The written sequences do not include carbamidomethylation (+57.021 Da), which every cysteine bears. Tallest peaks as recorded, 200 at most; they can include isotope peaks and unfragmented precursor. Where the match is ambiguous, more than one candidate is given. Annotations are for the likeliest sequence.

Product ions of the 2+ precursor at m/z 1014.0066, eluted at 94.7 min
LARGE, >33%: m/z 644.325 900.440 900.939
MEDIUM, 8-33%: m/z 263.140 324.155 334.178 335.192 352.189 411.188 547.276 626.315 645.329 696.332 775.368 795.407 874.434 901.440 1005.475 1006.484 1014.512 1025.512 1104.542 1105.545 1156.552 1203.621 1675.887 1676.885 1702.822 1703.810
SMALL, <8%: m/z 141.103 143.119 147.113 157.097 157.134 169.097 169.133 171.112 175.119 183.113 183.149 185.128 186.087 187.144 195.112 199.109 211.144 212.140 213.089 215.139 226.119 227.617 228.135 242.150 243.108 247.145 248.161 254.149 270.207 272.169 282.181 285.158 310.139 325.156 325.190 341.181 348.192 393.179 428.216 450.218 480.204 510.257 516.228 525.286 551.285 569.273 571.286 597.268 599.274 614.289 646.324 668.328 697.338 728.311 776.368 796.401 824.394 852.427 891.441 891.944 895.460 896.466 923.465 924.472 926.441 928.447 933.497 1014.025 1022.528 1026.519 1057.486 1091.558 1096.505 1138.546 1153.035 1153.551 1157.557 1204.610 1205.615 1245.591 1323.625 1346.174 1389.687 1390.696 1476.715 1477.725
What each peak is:
- 141.10: int AP-CO
- 147.11: y(1)
- 157.10: b(2)
- 169.10: int AP
- 195.11: int PP
- 213.09: int PD
- 226.12: int GAP
- 228.14: b(3)
- 248.16: y(2)
- 310.14: int PPD
- 324.16: int PPE
- 325.16: int PPE iso1
- 325.19: b(4)
- 335.19: y(3)
- 411.19: int PPES
- 450.22: y(4)
- 547.28: y(5)
- 551.29: b(6)
- 597.27: int PPESW
- 626.32: y(6)-H2O
- 644.33: y(6)
- 645.33: y(6) iso1
- 696.33: int PPESWV
- 697.34: int PPESWV iso1
- 775.37: y(7)
- 776.37: y(7) iso1
- 796.40: a(8)
- 824.39: b(8)
- 874.43: y(8)
- 891.44: y(16)-H2O^2
- 891.94: y(16)-H2O^2 iso1
- 900.44: y(16)^2
- 900.94: y(16)^2 iso1
- 901.44: y(16)^2 iso2
- 923.47: b(9)
- 924.47: b(9) iso1
- 1005.48: y(9)
- 1006.48: y(9) iso1
- 1022.53: b(10)
- 1104.54: y(10)
- 1105.55: y(10) iso1
- 1203.62: y(11)
- 1389.69: y(12)
- 1390.70: y(12) iso1
- 1476.72: y(13)
- 1477.73: y(13) iso1
- 1702.82: y(15)
Interpretation: VGAPPESWVVMVMPPDSTK
Estimated probability: 99%
PTMs: none
Molecular formula: C91H143N21O27S2
Theoretical neutral mass: 2025.9904 Da
Error: +4.1 ppm
Share of listed intensity explained: 66%
Bond coverage: 16 of 18
Protein: Phosphotransferase (MXAN_2042, Q1DAQ2)
Position in protein: 39-57
Taxon: Myxococcus xanthus
Precursor neutral mass: 2025.999 Da

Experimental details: The sample originates from Myxococcus xanthus DK 1622. Conditions of this sample: strain: DK1622 derivative. Cleavage enzyme: trypsin. Which instrument? Q Exactive.